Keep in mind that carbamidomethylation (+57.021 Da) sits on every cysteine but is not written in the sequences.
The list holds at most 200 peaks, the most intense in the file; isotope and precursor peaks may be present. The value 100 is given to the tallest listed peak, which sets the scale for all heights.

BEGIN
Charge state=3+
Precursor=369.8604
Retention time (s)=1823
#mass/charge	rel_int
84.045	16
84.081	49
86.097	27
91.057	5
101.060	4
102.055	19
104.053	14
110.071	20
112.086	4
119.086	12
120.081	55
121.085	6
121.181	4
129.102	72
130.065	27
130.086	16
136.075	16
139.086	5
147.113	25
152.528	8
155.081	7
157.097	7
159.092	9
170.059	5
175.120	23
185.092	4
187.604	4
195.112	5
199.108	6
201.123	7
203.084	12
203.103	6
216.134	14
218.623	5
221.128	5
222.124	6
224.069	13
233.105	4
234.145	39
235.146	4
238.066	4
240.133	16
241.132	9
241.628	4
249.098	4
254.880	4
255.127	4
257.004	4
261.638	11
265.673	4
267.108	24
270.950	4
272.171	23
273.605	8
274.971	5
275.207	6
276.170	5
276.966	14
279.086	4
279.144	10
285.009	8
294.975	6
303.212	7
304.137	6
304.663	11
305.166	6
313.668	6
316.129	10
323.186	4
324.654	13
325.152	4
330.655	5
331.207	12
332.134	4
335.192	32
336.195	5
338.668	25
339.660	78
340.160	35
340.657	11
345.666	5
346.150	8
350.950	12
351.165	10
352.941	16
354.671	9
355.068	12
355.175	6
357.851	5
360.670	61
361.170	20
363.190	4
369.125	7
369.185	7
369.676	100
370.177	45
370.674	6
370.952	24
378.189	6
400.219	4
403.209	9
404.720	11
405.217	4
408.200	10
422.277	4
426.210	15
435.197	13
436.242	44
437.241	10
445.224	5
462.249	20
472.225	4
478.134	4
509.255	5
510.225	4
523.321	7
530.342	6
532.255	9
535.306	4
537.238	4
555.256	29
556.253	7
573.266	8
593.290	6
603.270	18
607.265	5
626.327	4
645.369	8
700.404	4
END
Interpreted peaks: 147.113 is y1 | 234.145 is y2 | 335.192 is y3 | 436.242 is y4 | 218.623 is y4^2+ | 535.306 is y5 | 222.124 is y6^3+ | 573.266 is b4 | 129.102 is y1-18 | 130.086 is y1-17 | 216.134 is y2-18 | 240.133 is b2-18 | 426.210 is b3-18 | 555.256 is b4-18 | 378.189 is b6-18^2+ | 472.225 is b8-18^2+ | 102.055 is a1 | 84.045 is imm. E-18 | 84.081 is imm. K-17 | 235.146 is y2 iso1 | 336.195 is y3 iso1 | 437.241 is y4 iso1
Call: EKWEVTTSK
Assignment confidence: almost certain
Alternative assignments: none
Calculated monoisotopic mass: 1106.5608 Da; Matched intensity: 26%; Backbone bonds with an ion: 6 of 8; Species: Bacillus atrophaeus; Precursor neutral mass: 1106.559 Da

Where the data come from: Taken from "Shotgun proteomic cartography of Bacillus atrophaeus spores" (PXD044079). This sample is of Bacillus atrophaeus ATCC 9372 origin. Experimental condition: strain: ATCC 9372; material: spores; extract: SDS-PAGE single band, trypsin digest. Peptides were produced with trypsin as the protease. Source instrument: Q Exactive HF.